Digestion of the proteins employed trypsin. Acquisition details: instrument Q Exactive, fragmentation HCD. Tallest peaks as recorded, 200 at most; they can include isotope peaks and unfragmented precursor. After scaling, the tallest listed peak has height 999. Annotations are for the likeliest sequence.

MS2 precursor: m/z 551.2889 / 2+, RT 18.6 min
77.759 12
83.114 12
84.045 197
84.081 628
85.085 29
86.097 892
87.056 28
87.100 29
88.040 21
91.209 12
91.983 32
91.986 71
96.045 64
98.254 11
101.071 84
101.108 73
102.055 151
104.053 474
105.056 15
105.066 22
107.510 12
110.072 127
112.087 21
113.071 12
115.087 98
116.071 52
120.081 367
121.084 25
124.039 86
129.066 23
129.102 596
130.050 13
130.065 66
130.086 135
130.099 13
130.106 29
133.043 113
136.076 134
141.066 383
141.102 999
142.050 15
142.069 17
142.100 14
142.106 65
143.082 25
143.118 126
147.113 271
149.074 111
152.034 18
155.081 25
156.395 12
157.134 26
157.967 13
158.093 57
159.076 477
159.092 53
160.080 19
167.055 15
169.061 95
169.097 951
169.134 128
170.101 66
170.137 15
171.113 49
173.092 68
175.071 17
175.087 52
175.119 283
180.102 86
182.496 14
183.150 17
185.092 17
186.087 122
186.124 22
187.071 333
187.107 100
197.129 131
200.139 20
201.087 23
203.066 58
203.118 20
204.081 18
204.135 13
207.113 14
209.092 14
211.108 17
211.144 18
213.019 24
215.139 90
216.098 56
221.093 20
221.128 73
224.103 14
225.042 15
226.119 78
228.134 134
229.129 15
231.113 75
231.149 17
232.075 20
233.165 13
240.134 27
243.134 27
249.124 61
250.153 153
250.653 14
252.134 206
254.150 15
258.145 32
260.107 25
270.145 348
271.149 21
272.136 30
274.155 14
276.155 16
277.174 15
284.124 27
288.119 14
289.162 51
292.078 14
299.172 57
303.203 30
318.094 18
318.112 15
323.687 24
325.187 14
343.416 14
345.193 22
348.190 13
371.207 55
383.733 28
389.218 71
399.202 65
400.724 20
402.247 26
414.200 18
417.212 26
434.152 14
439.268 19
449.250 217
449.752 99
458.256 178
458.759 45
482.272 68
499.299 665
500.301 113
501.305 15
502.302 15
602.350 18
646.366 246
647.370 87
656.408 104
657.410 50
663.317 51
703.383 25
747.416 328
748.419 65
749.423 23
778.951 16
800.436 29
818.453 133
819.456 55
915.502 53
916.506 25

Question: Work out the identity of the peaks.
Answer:
175.119  y1
289.162  y2
402.247  y3
499.299  y4
646.366  y5
323.687  y5++
747.416  y6
818.453  y7
915.502  y8
458.256  y8++
187.071  b2
284.124  b3
158.093  y1-NH3
271.149  y2-H2O
272.136  y2-NH3
482.272  y4-NH3
800.436  y7-H2O
400.724  y7-H2O++
449.250  y8-H2O++
169.061  b2-H2O
159.076  a2
252.134  internal PAT-H2O
270.145  internal PAT
325.187  internal PLN
417.212  internal PATF
84.045  imm(E-H2O)
86.097  imm(L/I)
87.056  imm(N)
102.055  imm(E)
112.087  imm(R-NH3)
120.081  imm(F)
87.100  imm(L/I) iso1
121.084  imm(F) iso1
160.080  a2 iso1
449.752  y8-H2O++ iso1
458.759  y8++ iso1
500.301  y4 iso1
501.305  y4 iso2
647.370  y5 iso1
748.419  y6 iso1
749.423  y6 iso2
819.456  y7 iso1
916.506  y8 iso1

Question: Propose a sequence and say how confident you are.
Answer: GEPATFPLNR
Assignment confidence: 0.99

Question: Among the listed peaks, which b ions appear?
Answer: b2 and b3.

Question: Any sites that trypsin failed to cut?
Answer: No missed cleavages.